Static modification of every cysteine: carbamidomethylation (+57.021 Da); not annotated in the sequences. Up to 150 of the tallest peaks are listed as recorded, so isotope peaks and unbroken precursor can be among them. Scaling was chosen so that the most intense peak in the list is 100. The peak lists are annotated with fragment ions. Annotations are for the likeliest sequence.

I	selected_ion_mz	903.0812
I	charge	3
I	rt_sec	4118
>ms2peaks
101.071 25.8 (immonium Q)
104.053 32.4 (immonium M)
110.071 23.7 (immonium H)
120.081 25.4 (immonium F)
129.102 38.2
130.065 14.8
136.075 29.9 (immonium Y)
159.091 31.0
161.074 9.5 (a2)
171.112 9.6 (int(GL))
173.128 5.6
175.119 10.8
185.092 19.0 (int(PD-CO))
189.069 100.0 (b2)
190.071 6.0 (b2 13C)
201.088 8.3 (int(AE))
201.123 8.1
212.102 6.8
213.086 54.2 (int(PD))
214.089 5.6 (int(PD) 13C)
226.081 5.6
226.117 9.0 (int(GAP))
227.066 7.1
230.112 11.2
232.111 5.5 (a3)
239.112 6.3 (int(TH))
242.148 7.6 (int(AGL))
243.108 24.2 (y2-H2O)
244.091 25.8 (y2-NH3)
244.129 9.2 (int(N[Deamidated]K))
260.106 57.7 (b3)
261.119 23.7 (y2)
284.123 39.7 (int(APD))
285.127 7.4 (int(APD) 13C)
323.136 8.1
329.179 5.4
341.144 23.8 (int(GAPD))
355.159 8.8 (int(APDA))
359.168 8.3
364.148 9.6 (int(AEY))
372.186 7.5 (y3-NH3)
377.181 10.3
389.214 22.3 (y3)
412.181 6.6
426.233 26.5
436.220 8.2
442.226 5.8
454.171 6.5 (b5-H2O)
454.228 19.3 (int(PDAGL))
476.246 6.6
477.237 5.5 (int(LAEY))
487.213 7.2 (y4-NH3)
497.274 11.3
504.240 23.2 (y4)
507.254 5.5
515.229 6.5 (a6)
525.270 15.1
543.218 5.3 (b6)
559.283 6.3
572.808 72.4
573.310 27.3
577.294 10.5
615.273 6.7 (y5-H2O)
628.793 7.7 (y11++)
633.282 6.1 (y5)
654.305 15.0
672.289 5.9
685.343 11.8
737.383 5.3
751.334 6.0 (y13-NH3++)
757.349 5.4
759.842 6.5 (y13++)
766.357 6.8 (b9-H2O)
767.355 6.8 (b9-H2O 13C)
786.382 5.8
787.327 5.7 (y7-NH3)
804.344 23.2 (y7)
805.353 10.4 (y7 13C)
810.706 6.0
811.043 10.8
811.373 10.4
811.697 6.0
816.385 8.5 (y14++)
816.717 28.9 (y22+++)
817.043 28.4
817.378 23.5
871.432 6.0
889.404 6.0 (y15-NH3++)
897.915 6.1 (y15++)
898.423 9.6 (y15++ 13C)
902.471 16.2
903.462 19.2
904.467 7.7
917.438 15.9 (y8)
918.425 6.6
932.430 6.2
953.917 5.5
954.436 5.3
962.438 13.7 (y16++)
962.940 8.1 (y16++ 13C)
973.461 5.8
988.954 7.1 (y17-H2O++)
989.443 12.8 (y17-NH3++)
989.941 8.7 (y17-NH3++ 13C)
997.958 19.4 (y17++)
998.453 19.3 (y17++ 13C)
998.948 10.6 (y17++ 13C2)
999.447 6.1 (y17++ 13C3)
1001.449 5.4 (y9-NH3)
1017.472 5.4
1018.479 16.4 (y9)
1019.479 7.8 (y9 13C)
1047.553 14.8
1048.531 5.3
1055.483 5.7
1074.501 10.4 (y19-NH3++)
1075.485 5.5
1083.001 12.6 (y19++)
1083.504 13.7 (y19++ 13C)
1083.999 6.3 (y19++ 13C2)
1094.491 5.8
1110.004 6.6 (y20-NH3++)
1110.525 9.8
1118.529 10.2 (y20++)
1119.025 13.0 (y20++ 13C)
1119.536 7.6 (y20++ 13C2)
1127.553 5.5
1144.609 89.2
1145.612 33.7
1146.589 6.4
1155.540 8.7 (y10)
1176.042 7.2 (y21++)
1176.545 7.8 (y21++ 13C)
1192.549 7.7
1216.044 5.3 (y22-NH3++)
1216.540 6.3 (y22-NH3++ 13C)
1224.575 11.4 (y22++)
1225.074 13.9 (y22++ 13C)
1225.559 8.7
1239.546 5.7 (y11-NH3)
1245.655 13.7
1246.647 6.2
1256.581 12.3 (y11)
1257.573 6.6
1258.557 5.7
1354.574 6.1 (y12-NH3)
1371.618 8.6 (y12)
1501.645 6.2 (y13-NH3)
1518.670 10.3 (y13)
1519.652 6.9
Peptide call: MGAPDAGLAEYLFDTHTLGNEN[Deamidated]KQN
Probability correct: 99%
Modified residues: deamidation on N22
Share of listed intensity explained: 59%
Protein: Ferritin, mitochondrial (FTMT, Q8N4E7)
Protein positions: 218-242
Taxon: Homo sapiens
Precursor neutral mass: 2706.222 Da
Order not shown by the fragments: M1-G2, G7-L8, G19-N20, Q24-N25

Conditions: Sample organism: Homo sapiens. The sample: material: ejaculated spermatozoa. The peptide ions were fragmented by HCD.